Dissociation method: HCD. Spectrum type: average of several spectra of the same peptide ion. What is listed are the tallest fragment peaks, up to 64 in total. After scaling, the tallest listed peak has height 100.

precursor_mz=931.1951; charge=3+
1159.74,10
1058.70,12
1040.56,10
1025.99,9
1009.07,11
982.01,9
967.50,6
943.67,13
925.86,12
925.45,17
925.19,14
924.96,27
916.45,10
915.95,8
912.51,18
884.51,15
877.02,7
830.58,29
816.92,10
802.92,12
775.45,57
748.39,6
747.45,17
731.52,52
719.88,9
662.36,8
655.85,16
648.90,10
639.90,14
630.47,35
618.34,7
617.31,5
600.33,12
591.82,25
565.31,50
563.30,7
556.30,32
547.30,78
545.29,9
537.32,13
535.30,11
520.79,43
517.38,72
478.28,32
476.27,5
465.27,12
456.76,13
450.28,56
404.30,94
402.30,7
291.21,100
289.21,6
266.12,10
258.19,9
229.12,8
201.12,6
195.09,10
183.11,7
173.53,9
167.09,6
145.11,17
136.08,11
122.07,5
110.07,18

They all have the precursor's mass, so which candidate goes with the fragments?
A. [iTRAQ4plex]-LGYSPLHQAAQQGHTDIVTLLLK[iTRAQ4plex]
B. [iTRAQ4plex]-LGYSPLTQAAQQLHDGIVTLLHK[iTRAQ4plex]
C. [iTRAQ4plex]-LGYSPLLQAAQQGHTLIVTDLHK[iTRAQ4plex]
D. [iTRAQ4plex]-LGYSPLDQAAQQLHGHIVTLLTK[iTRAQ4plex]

A = [iTRAQ4plex]-LGYSPLHQAAQQGHTDIVTLLLK[iTRAQ4plex]. In terms of matched b and y ions, the counts are 27 for A, 7 for B, 7 for C and 7 for D.

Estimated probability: 99%
Labelled peaks: y1 +K[iTRAQ4plex] (291.21); y2 +L (404.30); y3 +L (517.38); y4 +L (630.47); y5 +T (731.52); y6 +V (830.58); y7 +I (943.67); y8 +D (1058.70); y9 +T (1159.74); y10 2+ +H (648.90); y17 2+ (1009.07); b1 +[iTRAQ4plex]-L (258.19); b3 +GY (478.28); b4 +S (565.31); b5 +P (662.36); b6 +L (775.45); b7 +H (912.51); b7 2+ (456.76); b8 +Q (1040.56); b8 2+ (520.79); b9 2+ +A (556.30); b10 2+ +A (591.82); b11 2+ +Q (655.85); b12 2+ +Q (719.88); b13 2+ +G (748.39); b14 2+ +H (816.92); b16 2+ +TD (924.96); y10-H2O 2+ (639.90); b4-H2O (547.30); b16-H2O 2+ (915.95); b16-NH3 2+ (916.45); a3 (450.28); a4 (537.32); a6 (747.45); a7 (884.51); precursor-H2O 3+ (925.19); internal-GH-CO (167.09); internal-VT-H2O (183.11); internal-GH (195.09); internal-VT (201.12); internal-DI (229.12); internal-HQ (266.12); internal-PLHQ (476.27); internal-PLHQAA (618.34); imm(H) (110.07); imm(Y) (136.08); intact tag (145.11); b16 2+ isotope (925.45)